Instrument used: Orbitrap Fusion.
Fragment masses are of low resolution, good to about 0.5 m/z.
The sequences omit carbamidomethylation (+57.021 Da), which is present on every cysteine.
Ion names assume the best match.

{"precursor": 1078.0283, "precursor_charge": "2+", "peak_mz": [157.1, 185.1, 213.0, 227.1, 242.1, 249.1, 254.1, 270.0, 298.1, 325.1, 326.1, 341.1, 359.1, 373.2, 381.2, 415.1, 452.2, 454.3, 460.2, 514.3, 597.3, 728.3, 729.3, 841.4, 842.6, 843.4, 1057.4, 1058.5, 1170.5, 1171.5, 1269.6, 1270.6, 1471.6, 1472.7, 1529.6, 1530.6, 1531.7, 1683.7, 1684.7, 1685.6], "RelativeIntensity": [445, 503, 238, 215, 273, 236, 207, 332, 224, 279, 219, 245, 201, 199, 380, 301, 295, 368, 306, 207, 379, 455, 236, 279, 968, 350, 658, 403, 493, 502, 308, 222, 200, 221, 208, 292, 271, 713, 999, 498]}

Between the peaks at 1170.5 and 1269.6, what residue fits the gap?
Gap 99.1: valine (V), residue mass 99.1.

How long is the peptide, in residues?
It has 20 residues.

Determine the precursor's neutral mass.
Using (m/z − 1.00728) × 2, the mass is 2154.042 Da.

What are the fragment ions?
{"373.2": "y3 +FAK[Label:13C(6)15N(2)]", "460.2": "y4 +S", "597.3": "y5 +H", "728.3": "y6 +M", "841.4": "y7 +I", "1057.4": "y9 +SE", "1170.5": "y10 +L", "1269.6": "y11 +V", "1471.6": "y13 +SD", "1683.7": "y15 +PD", "842.6": "y15(2+)", "185.1": "b2 +AI", "242.1": "b3 +G", "325.1": "b4-18", "454.3": "b5-18", "157.1": "a2", "1530.6": "a15", "729.3": "y6 iso1", "1058.5": "y9 iso1", "1270.6": "y11 iso1", "1472.7": "y13 iso1"}

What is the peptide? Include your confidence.
AIGTEPDSDVLSEIMHSFAK[Label:13C(6)15N(2)] (confidence 99%)

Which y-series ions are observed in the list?
y3, y4, y5, y6, y7, y9, y10, y11, y13 and y15.

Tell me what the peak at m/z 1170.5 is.
The signal at m/z 1170.5 corresponds to y10, namely the last 10 residues (LSEIMHSFAK), charge 1+.

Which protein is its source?
Importin-5 (IPO5, O00410), residues 756 to 775.